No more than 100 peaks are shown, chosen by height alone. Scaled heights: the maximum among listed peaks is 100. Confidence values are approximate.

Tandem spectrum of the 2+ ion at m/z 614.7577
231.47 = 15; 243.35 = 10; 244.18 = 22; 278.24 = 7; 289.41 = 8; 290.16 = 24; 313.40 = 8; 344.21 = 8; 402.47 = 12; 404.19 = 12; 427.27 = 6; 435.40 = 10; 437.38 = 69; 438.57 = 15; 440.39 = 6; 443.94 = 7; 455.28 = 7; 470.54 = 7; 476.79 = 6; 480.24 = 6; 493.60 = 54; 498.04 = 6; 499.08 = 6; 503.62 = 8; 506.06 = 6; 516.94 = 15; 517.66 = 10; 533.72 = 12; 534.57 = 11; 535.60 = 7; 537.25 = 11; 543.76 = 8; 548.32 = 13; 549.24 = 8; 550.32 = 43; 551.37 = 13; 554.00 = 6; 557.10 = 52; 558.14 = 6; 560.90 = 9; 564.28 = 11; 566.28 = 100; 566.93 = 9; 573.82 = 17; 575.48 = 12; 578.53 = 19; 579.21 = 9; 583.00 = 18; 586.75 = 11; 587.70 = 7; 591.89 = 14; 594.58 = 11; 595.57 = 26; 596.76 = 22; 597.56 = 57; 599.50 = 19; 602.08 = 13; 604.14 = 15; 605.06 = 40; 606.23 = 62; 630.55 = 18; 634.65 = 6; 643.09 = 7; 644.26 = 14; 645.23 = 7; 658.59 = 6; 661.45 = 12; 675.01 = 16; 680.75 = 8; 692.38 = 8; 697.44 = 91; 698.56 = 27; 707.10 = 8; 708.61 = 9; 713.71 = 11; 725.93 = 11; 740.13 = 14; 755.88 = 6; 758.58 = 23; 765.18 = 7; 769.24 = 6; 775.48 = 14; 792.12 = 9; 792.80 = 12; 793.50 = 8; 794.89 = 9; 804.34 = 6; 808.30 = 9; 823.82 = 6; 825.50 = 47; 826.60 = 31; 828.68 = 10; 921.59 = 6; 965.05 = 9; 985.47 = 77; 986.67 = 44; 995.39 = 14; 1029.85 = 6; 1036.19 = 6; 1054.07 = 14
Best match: N[+0.9840]QC[+57.0215]QFIM[+15.9949]DR (prob. 0.85); NQ[+0.9840]C[+57.0215]QFIM[+15.9949]DR (prob. 0.15)
The doubt is over which residue is modified.
Backbone bonds with an ion: 6 of 8
Observed mass: 1227.501 Da
Ion assignments (best match): 244.18: b2, 290.16: y2, 404.19: b3, 437.38: y3, 438.57: y3 iso1, 493.60: y7++, 550.32: y4, 551.37: y4 iso1, 606.23: precursor-H2O++, 697.44: y5, 698.56: y5 iso1, 825.50: y6, 826.60: y6 iso1, 985.47: y7

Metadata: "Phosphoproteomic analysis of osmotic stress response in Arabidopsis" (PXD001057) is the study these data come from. The sample is from Arabidopsis thaliana. Recorded for this sample: strain: Columbia-0; genotype: wild type; time: 10 d growth, 5 min treatment; medium: modified Murashige and Skoog liquid medium with 1% sucrose; extract: soluble fraction, phosphopeptides enriched by TiO2; fraction: SCX fraction 7. Instrument: LTQ Orbitrap. Fragment tolerance: 0.5 m/z.